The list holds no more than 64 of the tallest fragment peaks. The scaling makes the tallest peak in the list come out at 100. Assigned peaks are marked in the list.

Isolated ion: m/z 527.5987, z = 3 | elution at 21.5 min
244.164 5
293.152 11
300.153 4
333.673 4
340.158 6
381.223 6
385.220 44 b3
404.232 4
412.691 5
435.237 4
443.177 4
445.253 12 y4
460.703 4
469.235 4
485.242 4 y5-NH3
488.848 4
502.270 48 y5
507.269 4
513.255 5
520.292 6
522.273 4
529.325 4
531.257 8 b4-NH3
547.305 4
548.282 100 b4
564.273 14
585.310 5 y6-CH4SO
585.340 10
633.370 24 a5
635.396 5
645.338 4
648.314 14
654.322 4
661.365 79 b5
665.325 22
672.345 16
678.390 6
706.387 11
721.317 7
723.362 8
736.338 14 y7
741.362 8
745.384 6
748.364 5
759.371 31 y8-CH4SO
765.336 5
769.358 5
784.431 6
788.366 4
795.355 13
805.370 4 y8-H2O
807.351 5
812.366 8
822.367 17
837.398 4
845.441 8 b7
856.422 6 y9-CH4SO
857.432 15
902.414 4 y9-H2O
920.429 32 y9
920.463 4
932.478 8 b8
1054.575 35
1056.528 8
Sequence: RIDYLPSSM(+15.99)GAQAR
Probability: 99%
Could also be: none in contention
Calculated mass: 1579.7777 Da; Error: -2.2 ppm; Bonds covered: 7 of 13; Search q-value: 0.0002; Protein's organism: Brucella abortus; Order not shown by the fragments: R1-D3, P6-S7, A11-R14

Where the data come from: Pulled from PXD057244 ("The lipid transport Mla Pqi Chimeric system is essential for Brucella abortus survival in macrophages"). Origin (species): Brucella abortus. Sample conditions: material: cell lysate; extract: Strep-tag affinity pull-down of MpcA (MagStrep XT beads). Digestion protease: trypsin. The mass spectrometer was timsTOF Pro.